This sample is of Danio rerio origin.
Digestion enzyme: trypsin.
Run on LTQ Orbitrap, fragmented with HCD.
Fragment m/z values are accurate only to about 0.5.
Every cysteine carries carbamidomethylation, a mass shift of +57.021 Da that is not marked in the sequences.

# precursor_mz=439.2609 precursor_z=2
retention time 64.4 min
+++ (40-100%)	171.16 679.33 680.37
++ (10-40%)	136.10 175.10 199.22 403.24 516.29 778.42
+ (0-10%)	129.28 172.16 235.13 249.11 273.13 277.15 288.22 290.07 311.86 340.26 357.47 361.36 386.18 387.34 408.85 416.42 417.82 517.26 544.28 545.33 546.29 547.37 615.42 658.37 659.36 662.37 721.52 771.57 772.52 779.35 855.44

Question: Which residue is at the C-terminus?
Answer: Arginine, symbol R.

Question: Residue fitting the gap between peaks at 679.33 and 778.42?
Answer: Delta = 99.09; match: valine (V) (residue mass 99.07).

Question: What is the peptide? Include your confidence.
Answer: VVYLLDR
Assignment confidence: 0.99

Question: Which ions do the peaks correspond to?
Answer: 136.10 imm(Y); 171.16 a2; 175.10 y1; 199.22 b2; 273.13 y2-NH3; 290.07 y2; 340.26 y5++; 386.18 y3-NH3; 403.24 y3; 516.29 y4; 517.26 y4 M+1; 662.37 y5-NH3; 679.33 y5; 680.37 y5 M+1; 778.42 y6; 779.35 y6 M+1